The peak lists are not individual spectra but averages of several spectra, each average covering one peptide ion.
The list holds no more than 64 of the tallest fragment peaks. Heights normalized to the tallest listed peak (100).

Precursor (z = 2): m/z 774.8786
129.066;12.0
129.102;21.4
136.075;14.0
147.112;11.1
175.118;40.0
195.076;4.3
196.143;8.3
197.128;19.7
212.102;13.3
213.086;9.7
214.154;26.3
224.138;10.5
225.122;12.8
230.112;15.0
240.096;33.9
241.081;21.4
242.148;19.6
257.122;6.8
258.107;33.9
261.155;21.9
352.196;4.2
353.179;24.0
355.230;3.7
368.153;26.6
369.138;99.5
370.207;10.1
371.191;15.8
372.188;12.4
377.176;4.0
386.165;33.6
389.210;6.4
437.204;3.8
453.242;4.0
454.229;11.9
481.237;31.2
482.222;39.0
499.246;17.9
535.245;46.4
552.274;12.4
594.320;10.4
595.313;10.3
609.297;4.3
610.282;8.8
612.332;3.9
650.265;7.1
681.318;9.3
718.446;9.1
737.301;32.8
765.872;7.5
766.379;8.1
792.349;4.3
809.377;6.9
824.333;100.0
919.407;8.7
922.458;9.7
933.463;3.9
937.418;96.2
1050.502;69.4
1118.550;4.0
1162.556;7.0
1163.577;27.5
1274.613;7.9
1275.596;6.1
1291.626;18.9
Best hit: QEQILLSSDSASDR 99%
Modifications: none | Calculated monoisotopic mass: 1547.7427 Da | Protein match: Rho guanine nucleotide exchange factor 16 (Arhgef16, Q3U5C8) | Location: 599-612 | Organism: Mus musculus
Assignments:
175.118: y1 +R
377.176: y3 +SD
535.245: y5 +SA
650.265: y6 +D
737.301: y7 +S
824.333: y8 +S
937.418: y9 +L
1050.502: y10 +L
1163.577: y11 +I
258.107: b2 +QE
386.165: b3 +Q
499.246: b4 +I
612.332: b5 +L
919.407: y9-18
1274.613: y12-17
240.096: b2-18
241.081: b2-17
368.153: b3-18
369.138: b3-17
481.237: b4-18
482.222: b4-17
594.320: b5-18
230.112: a2
765.872: parent-18^2
214.154: QI-28 internal
242.148: QI internal
353.179: EQI-18 internal
355.230: QIL internal
371.191: EQI internal
766.379: parent-18^2 13C
1275.596: y12-17 13C

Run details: Organism(s): Mus musculus. Peptide fragmentation: HCD.